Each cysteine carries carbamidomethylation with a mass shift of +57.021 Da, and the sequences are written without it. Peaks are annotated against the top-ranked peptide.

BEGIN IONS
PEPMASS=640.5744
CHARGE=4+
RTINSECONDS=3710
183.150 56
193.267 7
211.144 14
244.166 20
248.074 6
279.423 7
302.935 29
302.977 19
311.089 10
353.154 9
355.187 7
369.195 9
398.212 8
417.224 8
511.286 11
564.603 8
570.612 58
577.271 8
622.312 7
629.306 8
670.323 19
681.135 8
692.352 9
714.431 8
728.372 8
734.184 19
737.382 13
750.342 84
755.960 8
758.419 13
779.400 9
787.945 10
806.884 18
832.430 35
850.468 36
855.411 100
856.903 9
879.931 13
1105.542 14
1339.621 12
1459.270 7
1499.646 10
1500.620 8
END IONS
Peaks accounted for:
ion	m/z
y3	417.224
y7	832.430
y9	1105.542
y11++	670.323
y12++	750.342
y13++	806.884
y14++	855.411
y14+++	570.612
b5	511.286
b7	737.382
b7++	369.195
b8	850.468
b6-H2O	622.312
PI-CO internal	183.150
PI internal	211.144
Match: DKPVAEPIPICSFCLGTKEQNR, 90%
PTMs: only the fixed ones
Chemical formula: C110H179N31O35S2
Calculated mass: 2558.2621 Da
Error: +2.5 ppm
From protein: Histone acetyltransferase KAT6A (KAT6A, Q92794)
Residues: 199-220
Neutral mass: 2558.268 Da

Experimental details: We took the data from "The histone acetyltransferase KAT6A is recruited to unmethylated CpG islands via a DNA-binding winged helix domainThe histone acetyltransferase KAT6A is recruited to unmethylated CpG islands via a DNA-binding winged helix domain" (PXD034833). Source organism: Homo sapiens. The enzyme used for digestion was trypsin. Which instrument and fragmentation? Q Exactive HF and HCD.